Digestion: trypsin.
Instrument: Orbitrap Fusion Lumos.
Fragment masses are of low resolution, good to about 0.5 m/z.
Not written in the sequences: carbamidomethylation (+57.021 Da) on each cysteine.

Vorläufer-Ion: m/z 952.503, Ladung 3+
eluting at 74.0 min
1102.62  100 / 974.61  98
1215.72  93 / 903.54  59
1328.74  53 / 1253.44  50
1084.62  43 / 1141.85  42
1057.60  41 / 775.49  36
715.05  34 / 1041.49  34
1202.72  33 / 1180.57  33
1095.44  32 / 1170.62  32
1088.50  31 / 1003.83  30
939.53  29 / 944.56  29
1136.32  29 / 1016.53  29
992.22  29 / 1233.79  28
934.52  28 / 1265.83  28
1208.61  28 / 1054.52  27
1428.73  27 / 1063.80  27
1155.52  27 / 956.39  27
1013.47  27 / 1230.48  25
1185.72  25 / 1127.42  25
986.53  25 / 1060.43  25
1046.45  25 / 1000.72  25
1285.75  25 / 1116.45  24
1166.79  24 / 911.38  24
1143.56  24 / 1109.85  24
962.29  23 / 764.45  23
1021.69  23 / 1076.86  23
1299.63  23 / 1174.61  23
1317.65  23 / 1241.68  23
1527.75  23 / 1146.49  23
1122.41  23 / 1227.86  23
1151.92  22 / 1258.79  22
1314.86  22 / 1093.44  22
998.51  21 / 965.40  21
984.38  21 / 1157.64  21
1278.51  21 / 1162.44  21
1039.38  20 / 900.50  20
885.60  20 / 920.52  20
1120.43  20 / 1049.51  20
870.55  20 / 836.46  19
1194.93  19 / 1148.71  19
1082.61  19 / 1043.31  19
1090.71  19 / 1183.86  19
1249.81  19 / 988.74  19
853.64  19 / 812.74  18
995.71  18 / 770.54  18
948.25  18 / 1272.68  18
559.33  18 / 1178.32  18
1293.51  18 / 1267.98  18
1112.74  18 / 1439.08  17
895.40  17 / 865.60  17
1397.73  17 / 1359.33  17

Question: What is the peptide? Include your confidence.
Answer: LENKINCGQIEEVILQAQSELSLAR
ID confidence: high

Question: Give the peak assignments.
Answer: y5 (559.33), b13^2 (764.45), y7 (775.49), y8 (903.54), y9 (974.61), b18^2 (1041.49), b9 (1057.60), b19^2 (1084.62), y10 (1102.62), b10 (1170.62), y11 (1215.72), b11 (1299.63), y12 (1328.74), b12 (1428.73), b13 (1527.75)

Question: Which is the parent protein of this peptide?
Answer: NADH dehydrogenase [ubiquinone] 1 alpha subcomplex subunit 5 (NDUFA5, A0A6J0UHS9), residues 68 to 92.

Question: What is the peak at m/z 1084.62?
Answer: The signal at m/z 1084.62 corresponds to b19^2, namely the first 19 residues (LENKINCGQIEEVILQAQS), charge 2+.

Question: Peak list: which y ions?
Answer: y5, y7, y8, y9, y10, y11 and y12.

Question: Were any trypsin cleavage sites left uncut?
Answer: 1 (after K4).